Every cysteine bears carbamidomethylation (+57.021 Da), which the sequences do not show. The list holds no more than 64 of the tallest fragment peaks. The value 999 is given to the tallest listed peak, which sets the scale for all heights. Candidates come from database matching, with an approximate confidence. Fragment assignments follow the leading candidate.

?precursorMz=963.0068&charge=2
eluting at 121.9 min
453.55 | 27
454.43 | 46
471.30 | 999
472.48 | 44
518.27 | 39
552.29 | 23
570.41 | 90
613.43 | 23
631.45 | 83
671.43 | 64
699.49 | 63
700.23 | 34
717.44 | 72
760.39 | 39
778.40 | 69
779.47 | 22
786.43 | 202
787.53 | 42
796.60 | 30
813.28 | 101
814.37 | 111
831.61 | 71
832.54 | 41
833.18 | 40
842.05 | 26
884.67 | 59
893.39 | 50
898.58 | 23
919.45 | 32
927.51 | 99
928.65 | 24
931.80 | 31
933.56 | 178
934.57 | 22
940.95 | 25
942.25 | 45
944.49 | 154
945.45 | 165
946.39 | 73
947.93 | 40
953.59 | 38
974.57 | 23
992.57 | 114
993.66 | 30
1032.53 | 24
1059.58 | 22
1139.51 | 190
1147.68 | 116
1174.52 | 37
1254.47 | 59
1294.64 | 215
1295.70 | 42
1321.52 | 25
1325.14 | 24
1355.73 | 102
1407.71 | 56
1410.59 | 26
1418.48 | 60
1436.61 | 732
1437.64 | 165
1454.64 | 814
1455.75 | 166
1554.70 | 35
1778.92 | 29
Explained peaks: 471.30: y4, 472.48: y4 isotope, 518.27: b4, 552.29: y5-H2O, 570.41: y5, 613.43: b5-H2O, 631.45: b5, 671.43: y6, 760.39: b6-H2O, 778.40: b6, 779.47: b6 isotope, 786.43: y7, 787.53: y7 isotope, 842.05: y14(2+), 893.39: b7, 933.56: y8, 934.57: y8 isotope, 974.57: b8-H2O, 992.57: b8, 993.66: b8 isotope, 1032.53: y9, 1139.51: b9, 1147.68: y10, 1294.64: y11, 1295.70: y11 isotope, 1355.73: b11, 1407.71: y12, 1436.61: b12-H2O, 1437.64: b12-H2O isotope, 1454.64: b12, 1455.75: b12 isotope, 1778.92: b15
Proposed sequence: LEQFIFDVFDTVPLNK - very strong
Modified residues: none; Theoretical neutral mass: 1923.9982 Da; Error: +0.4 ppm; Bond coverage: 11 of 15; From protein: UDP-N-acetylglucosamine pyrophosphorylase (QRI1, P43123); Residues: 378-393; Observed mass: 1923.999 Da; Order taken from the database: L1-E2, Q3-F4, P13-N15

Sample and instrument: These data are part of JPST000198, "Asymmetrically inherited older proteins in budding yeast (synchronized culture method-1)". Sample: Saccharomyces cerevisiae. Sample details: material: daughter cells; treatment: alpha-factor synchronization; time: one cell cycle after G1 release; fraction: fraction 2. Proteins were subjected to digestion with trypsin. Instrument: LTQ Orbitrap. Fragment tolerance: 0.5 m/z.